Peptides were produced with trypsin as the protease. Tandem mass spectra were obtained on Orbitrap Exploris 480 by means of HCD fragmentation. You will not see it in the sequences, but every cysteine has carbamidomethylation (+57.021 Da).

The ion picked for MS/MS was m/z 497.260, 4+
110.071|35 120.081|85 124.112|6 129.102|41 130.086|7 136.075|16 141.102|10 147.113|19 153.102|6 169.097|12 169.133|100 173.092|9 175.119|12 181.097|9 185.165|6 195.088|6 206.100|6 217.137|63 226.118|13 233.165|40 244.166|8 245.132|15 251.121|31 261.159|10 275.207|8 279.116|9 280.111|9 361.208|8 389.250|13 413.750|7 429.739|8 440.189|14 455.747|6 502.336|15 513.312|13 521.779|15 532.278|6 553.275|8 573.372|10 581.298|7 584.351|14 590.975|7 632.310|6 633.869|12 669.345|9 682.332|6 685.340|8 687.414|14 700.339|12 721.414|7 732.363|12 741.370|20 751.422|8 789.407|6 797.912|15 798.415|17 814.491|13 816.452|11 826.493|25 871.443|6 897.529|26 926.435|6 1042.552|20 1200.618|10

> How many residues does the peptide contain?
Its length is 18 residues.

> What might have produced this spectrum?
{"LMFLSGHGTPEENALNKK": "99%"}

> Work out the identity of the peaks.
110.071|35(imm H) 120.081|85(imm F) 124.112|6(?) 129.102|41(y1-H2O) 130.086|7(y1-NH3) 136.075|16(?) 141.102|10(?) 147.113|19(y1) 153.102|6(?) 169.097|12(?) 169.133|100(?) 173.092|9(?) 175.119|12(?) 181.097|9(?) 185.165|6(?) 195.088|6(int. GH) 206.100|6(?) 217.137|63(a2) 226.118|13(?) 233.165|40(int. FL-CO) 244.166|8(?) 245.132|15(b2) 251.121|31(int. MF-CO) 261.159|10(int. FL) 275.207|8(y2) 279.116|9(int. MF) 280.111|9(?) 361.208|8(?) 389.250|13(y3) 413.750|7(?) 429.739|8(?) 440.189|14(?) 455.747|6(?) 502.336|15(y4) 513.312|13(?) 521.779|15(y9++) 532.278|6(y15+++) 553.275|8(?) 573.372|10(y5) 581.298|7(y16+++) 584.351|14(?) 590.975|7(?) 632.310|6(?) 633.869|12(?) 669.345|9(y12++) 682.332|6(?) 685.340|8(?) 687.414|14(y6) 700.339|12(?) 721.414|7(?) 732.363|12(y14-H2O++) 741.370|20(y14++) 751.422|8(?) 789.407|6(y15-NH3++) 797.912|15(y15++) 798.415|17(y15++ isotope) 814.491|13(?) 816.452|11(y7) 826.493|25(?) 871.443|6(y16++) 897.529|26(?) 926.435|6(?) 1042.552|20(y9) 1200.618|10(y11)

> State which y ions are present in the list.
y1, y2, y3, y4, y5, y6, y7, y9, y11, y12, y14, y15 and y16.

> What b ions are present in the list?
b2.

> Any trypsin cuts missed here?
The enzyme failed to cut after K17, giving a count of 1.

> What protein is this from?
Short-chain dehydrogenase reductase (A4US35, Brassica napus), residues 308 to 325; it is shared, with other genes numbering 3.